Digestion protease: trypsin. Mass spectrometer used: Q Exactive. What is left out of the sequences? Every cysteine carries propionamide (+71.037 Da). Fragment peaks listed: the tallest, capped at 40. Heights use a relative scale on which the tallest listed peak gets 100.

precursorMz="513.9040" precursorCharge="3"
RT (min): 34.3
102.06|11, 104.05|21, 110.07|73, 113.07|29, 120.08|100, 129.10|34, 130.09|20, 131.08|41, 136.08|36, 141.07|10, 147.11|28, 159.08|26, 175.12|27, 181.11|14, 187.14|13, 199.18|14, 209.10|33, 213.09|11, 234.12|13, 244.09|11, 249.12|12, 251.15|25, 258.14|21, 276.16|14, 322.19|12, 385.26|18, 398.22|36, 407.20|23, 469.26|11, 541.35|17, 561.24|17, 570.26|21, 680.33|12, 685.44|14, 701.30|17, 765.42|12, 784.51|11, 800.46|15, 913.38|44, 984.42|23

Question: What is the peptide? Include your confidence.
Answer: GTFLHAPDMYMEK
Confidence: 99%

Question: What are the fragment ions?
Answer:
- immonium E, 102.06
- immonium M, 104.05
- immonium H, 110.07
- immonium F, 120.08
- y1-H2O, 129.10
- y1-NH3, 130.09
- a2, 131.08
- immonium Y, 136.08
- b2-H2O, 141.07
- y1, 147.11
- b2, 159.08
- int. HA-CO, 181.11
- int. HA, 209.10
- int. PD, 213.09
- int. TF, 249.12
- int. LH, 251.15
- y2-H2O, 258.14
- y2, 276.16
- int. LHA, 322.19
- int. FLH, 398.22
- y3, 407.20
- int. FLHA, 469.26
- y9++, 561.24
- y4, 570.26
- y5, 701.30
- y7, 913.38
- y8, 984.42

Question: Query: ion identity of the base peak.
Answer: m/z 120.08: immonium F, the immonium ion of phenylalanine.